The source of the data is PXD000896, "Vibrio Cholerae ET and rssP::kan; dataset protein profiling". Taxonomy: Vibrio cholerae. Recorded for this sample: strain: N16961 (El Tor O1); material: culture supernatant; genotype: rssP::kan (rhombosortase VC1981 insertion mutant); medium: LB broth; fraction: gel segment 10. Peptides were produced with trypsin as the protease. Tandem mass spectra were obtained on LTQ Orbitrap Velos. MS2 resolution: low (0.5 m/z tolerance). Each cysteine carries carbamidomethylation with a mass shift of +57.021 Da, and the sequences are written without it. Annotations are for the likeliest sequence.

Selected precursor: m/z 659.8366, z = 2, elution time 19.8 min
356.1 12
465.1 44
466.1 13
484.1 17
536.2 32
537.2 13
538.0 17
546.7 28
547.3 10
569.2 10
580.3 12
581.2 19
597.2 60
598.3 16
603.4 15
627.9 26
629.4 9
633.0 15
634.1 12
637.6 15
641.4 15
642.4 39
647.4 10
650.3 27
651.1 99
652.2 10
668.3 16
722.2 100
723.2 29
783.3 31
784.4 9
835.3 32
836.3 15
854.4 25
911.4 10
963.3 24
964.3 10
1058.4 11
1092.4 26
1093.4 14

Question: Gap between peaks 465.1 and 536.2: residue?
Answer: The interval measures 71.1 and matches alanine (A), residue mass 71.0.

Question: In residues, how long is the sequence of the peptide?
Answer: It contains 12 residues.

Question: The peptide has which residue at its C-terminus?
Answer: It is lysine (K).

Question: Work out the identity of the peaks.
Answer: 722.2 -> y7, 597.2 -> b5, 465.1 -> y4, 835.3 -> y8, 536.2 -> y5, 783.3 -> b7, 723.2 -> y7 13C, 546.7 -> y10^2, 650.3 -> b6-H2O, 1092.4 -> y10, 854.4 -> b8, 963.3 -> y9, 484.1 -> b4, 668.3 -> b6, 598.3 -> b5 13C, 603.4 -> y11^2, 1093.4 -> y10 13C, 537.2 -> y5 13C, 580.3 -> b5-NH3, 356.1 -> b3, 1058.4 -> b10, 569.2 -> a5, 964.3 -> y9 13C, 911.4 -> b9, 784.4 -> b7 13C

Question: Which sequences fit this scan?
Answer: LLEQLADAGM(ox)NK - 99%

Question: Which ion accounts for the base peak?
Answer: The peak at m/z 722.2 comes from y7, that is, the last 7 residues (ADAGMNK), charge 1+.

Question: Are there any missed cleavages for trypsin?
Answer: No missed cleavages.

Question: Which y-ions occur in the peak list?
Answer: y4, y5, y7, y8, y9, y10 and y11.

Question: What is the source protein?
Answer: Translation initiation factor IF-2 (infB, Q9KU80), residues 20 to 31.